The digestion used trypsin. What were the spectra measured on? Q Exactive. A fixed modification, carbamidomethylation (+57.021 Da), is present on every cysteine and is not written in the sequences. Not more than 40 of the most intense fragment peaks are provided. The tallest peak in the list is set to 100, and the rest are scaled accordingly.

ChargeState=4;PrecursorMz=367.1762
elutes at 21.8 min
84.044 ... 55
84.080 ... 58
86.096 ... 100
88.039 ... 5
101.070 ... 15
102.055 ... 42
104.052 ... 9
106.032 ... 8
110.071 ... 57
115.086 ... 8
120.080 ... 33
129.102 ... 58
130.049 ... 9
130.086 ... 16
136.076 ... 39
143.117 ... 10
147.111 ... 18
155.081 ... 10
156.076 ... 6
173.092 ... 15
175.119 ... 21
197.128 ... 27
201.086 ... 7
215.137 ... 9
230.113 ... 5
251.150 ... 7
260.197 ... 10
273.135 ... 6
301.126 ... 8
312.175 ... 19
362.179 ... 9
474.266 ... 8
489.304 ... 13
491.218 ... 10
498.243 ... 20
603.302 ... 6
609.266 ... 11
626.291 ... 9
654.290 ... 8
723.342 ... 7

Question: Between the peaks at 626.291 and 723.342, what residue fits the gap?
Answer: The two peaks differ by 97.051; this matches proline (P), residue mass 97.053.

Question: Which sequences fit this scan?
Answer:
  AEELHYPQGEHR (99%)

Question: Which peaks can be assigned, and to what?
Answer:
m/z 86.096: immonium L/I
m/z 110.071: immonium H
m/z 84.044: immonium E-18
m/z 102.055: immonium E
m/z 136.076: immonium Y
m/z 175.119: y1
m/z 498.243: y4
m/z 312.175: y2
m/z 173.092: a2
m/z 101.070: immonium Q
m/z 609.266: y5-17
m/z 362.179: y6^2+
m/z 626.291: y5
m/z 723.342: y6
m/z 201.086: b2

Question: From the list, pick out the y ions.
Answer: y1, y2, y4, y5 and y6.

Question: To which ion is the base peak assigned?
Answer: At m/z 86.096 the ion is immonium L/I, which denotes the immonium ion of leucine or isoleucine.

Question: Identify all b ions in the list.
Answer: b2.

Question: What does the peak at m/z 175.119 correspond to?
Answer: The ion y1 accounts for m/z 175.119: the last residue (R), charge 1+.